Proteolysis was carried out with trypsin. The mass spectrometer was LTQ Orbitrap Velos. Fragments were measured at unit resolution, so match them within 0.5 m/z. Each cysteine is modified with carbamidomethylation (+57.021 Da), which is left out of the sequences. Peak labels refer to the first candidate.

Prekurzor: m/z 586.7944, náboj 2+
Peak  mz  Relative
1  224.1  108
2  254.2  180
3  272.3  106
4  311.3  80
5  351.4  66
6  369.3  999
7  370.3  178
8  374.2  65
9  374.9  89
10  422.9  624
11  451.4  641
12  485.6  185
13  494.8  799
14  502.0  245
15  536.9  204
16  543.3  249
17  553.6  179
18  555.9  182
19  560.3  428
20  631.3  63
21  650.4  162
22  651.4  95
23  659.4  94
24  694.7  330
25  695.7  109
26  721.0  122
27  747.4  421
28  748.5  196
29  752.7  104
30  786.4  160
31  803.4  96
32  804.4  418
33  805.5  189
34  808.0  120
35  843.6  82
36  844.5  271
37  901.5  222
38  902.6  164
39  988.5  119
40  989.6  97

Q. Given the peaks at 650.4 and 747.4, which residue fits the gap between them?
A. Difference 97.0, in line with proline (P) (residue mass 97.1).

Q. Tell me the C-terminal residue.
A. R (arginine).

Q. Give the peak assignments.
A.
369.3 y3
650.4 y6
747.4 y7
374.2 y7++
844.5 y8
422.9 y8++
988.5 y10
494.8 y10++
543.3 y11++
804.4 b9
351.4 y3-H2O
311.3 b4-H2O
786.4 b9-H2O
254.2 y2-H2O or b3-H2O
272.3 y2 or b3
451.4 y9++ or b10++
901.5 y9 or b10
370.3 y3 13C
748.5 y7 13C
805.5 b9 13C

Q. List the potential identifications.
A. {"SPSGPPGSHPPR": "very high"}

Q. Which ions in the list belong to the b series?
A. b9.

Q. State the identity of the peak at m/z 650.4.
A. m/z: 650.4 | Ion: y6 | Description: the last 6 residues (GSHPPR), charge 1+

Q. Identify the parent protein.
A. Chromatin remodeling regulator CECR2 (Cecr2, E9Q2Z1), residues 1210 to 1221.

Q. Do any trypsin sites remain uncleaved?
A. Count: 0.